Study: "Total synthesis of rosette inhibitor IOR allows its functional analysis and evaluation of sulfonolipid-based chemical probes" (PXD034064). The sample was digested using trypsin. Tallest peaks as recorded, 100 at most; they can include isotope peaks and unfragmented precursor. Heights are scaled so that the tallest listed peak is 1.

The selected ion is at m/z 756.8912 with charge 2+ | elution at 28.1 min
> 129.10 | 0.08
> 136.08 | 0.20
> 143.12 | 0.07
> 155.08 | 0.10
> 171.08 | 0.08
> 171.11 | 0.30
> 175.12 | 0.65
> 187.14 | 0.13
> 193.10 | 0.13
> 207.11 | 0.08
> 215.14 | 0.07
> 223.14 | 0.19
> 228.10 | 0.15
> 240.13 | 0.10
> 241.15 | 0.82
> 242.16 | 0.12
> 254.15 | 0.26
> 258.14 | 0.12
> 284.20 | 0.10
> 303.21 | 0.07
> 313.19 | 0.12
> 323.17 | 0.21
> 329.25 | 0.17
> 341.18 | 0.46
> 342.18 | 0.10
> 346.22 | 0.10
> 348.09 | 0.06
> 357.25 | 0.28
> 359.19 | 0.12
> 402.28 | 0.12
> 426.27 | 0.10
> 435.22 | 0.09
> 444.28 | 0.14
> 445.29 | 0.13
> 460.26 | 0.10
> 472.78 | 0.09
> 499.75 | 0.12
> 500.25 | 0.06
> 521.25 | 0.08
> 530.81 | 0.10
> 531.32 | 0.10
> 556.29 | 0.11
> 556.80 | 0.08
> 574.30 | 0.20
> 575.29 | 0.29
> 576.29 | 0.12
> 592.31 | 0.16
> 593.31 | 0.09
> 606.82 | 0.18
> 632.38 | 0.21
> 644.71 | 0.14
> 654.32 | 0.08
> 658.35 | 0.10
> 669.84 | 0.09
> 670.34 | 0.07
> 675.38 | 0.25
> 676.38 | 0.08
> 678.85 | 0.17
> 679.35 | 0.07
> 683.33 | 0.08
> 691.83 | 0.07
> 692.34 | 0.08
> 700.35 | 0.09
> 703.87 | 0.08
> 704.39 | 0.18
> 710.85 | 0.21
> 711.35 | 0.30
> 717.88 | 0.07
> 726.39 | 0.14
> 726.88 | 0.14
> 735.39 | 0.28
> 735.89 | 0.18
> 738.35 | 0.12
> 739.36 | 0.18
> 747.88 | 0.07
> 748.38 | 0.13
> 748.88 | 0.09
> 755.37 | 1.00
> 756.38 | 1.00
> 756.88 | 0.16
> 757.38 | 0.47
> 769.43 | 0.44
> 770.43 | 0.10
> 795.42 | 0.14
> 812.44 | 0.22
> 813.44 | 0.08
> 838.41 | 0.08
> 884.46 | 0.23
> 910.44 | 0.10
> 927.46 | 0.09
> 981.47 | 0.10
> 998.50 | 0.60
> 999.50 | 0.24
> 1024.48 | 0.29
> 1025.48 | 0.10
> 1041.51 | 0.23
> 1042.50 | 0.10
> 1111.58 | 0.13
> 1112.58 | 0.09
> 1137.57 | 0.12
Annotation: 175.12 (y1 +R), 346.22 (y2 +K(+43.01)), 675.38 (y5 +TEV), 812.44 (y6 +H), 927.46 (y7 +D), 1041.51 (y8 +N), 521.25 (y8++), 700.35 (y12++), 171.11 (b2 +LG), 258.14 (b3 +S), 359.19 (b4 +T), 838.41 (b8), 669.84 (b12++), 658.35 (y5-NH3), 795.42 (y6-NH3), 910.44 (y7-NH3), 1024.48 (y8-NH3), 1137.57 (y9-NH3), 691.83 (y12-NH3++), 240.13 (b3-H2O), 341.18 (b4-H2O), 683.33 (b7-H2O), 143.12 (a2), 747.88 (parent-H2O++), 748.38 (parent-NH3++), 342.18 (b4-H2O iso1), 670.34 (b12++ iso1), 676.38 (y5 iso1), 692.34 (y12-NH3++ iso1), 748.88 (parent-NH3++ iso1), 813.44 (y6 iso1), 1025.48 (y8-NH3 iso1), 1042.50 (y8 iso1)
Plausible peptides:
- LGSTINDHTEVK(+43.01)R: favoured
Measured neutral mass: 1511.768 Da